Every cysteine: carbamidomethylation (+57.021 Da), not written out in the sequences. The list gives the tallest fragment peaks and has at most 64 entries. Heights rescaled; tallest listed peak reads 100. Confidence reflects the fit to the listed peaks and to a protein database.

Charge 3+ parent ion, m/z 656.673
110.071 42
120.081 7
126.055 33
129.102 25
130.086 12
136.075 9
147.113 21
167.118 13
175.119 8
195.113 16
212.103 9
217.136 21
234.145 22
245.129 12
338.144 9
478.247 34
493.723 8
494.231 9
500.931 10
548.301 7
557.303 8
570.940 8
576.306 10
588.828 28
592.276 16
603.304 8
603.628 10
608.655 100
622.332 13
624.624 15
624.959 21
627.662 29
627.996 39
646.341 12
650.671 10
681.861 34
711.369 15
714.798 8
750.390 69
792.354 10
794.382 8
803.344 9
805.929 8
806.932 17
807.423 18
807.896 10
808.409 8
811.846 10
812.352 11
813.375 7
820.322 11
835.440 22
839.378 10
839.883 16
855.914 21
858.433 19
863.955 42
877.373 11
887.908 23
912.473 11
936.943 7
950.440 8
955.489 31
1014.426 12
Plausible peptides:
1. SGPGGLHADLLRGDSFVGGR (99%)
Modifications: none
Bonds covered: 12 of 19
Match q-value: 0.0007
Protein's organism: Mus musculus
Neutral mass: 1966.997 Da
Order not fixed by the main ion series: L10-R12, G13-D14, S15-G19
Marked peaks:
110.071 42 imm H
120.081 7 imm F
126.055 33 ?
129.102 25 ?
130.086 12 ?
136.075 9 ?
147.113 21 ?
167.118 13 ?
175.119 8 y1
195.113 16 ?
212.103 9 internal GPG
217.136 21 ?
234.145 22 ?
245.129 12 ?
338.144 9 b5-H2O
478.247 34 ?
493.723 8 ?
494.231 9 ?
500.931 10 ?
548.301 7 ?
557.303 8 ?
570.940 8 ?
576.306 10 y17³⁺
588.828 28 y11²⁺
592.276 16 ?
603.304 8 ?
603.628 10 ?
608.655 100 y18³⁺
622.332 13 y6
624.624 15 ?
624.959 21 ?
627.662 29 y19³⁺
627.996 39 y19³⁺ M+1
646.341 12 y12²⁺
650.671 10 precursor-H2O³⁺
681.861 34 y13²⁺
711.369 15 ?
714.798 8 ?
750.390 69 y14²⁺
792.354 10 ?
794.382 8 y8
803.344 9 ?
805.929 8 ?
806.932 17 y15²⁺
807.423 18 ?
807.896 10 ?
808.409 8 ?
811.846 10 ?
812.352 11 ?
813.375 7 ?
820.322 11 ?
835.440 22 y16²⁺
839.378 10 ?
839.883 16 ?
855.914 21 ?
858.433 19 ?
863.955 42 y17²⁺
877.373 11 ?
887.908 23 ?
912.473 11 y18²⁺
936.943 7 ?
950.440 8 ?
955.489 31 ?
1014.426 12 ?

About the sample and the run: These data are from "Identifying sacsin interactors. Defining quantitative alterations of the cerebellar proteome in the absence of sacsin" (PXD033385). Species listed for the study: Homo sapiens and Mus musculus. Sample conditions: strain: C57BL/6; material: cerebellum; genotype: Sacs knockout; extract: whole tissue lysate (8 M urea); method: Orbitrap Exploris 480. Proteins were proteolysed with trypsin. Fragmentation was done with HCD.